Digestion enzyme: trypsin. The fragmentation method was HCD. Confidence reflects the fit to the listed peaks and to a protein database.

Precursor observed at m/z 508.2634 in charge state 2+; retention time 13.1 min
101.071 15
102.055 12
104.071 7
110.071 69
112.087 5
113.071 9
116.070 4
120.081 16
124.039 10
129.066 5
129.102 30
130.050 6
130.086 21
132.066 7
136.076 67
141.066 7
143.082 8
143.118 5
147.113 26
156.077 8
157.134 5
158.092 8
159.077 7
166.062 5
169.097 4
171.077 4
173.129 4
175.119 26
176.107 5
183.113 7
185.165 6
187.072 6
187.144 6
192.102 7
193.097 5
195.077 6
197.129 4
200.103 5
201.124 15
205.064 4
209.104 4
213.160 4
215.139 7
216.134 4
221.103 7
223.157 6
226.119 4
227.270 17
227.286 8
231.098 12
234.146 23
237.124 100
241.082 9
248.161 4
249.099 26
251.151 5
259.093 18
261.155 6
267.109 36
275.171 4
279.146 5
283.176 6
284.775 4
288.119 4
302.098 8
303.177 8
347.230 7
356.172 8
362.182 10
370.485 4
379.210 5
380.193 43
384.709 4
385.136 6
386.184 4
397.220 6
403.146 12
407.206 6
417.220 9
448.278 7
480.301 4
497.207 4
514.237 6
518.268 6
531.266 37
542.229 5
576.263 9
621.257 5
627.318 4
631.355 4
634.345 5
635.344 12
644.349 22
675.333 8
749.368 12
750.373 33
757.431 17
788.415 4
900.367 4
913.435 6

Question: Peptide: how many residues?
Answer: Length: 9 residues.

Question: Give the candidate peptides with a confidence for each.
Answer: {"EELLNNGAR": "confident, 99%"}

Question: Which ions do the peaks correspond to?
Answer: {"y1": 175.119, "y3": 303.177, "y4": 417.220, "y5": 531.266, "y6": 644.349, "y7": 757.431, "b2": 259.093, "y1-NH3": 158.092, "y5-NH3": 514.237, "y6-NH3": 627.318, "b2-H2O": 241.082, "a1": 102.055, "a2": 231.098, "imm(R-NH3)": 112.087}

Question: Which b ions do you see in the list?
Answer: b2.

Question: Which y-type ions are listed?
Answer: y1, y3, y4, y5, y6 and y7.

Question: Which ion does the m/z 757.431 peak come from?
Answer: The ion y7 gives the peak at m/z 757.431; it corresponds to the last 7 residues (LLNNGAR), charge 1+.